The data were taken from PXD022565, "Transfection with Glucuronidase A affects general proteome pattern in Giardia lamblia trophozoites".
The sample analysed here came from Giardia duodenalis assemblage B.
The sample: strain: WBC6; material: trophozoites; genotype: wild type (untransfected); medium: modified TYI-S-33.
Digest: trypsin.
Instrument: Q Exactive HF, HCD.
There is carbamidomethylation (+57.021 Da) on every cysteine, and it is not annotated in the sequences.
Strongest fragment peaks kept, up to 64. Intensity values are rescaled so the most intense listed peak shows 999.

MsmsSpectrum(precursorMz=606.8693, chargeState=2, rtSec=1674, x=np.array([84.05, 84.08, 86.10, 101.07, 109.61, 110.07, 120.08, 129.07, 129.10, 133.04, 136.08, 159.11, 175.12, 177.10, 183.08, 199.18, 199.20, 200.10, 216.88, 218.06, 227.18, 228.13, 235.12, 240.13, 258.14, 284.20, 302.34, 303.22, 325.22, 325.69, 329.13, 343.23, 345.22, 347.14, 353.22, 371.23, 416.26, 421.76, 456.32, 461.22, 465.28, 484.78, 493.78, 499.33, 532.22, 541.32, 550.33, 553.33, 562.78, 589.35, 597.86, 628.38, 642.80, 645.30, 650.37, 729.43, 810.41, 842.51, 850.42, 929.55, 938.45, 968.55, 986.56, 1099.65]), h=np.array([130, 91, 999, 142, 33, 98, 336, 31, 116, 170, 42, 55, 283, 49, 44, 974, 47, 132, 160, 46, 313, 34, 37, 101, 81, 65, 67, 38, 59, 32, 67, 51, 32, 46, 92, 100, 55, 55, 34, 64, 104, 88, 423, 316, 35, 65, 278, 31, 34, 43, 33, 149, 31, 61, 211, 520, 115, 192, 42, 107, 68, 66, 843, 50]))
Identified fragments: 175.12 is y1 +R, 303.22 is y2 +K, 499.33 is y4 +PV, 628.38 is y5 +E, 729.43 is y6 +T, 842.51 is y7 +L, 421.76 is y7 2+, 929.55 is y8 +S, 465.28 is y8 2+, 986.56 is y9 +G, 493.78 is y9 2+, 1099.65 is y10 +L, 550.33 is y10 2+, 227.18 is b2 +LL, 284.20 is b3 +G, 371.23 is b4 +S, 968.55 is y9-H2O, 484.78 is y9-H2O 2+, 541.32 is y10-H2O 2+, 353.22 is b4-H2O, 199.18 is a2, 343.23 is a4, 597.86 is parent-H2O 2+, 325.22 is int. PVK, 84.05 is imm. E-H2O, 84.08 is imm. K-NH3, 86.10 is imm. L/I
First choice: LLGSLTEPVKR
Confidence: 0.99
Formula: C54H97N15O16
Theoretical neutral mass: 1211.7238 Da
Taxon: Giardia duodenalis
Neutral mass: 1211.724 Da
Stretches of unproven order: P8-V9
Apparently also in the isolation window: KENCIQCGFCSVQCPHAAVR (4+), giving 258.14 is b2, 416.26 is y4, 532.22 is b4, 645.30 is b5, 650.37 is y6, 810.41 is y7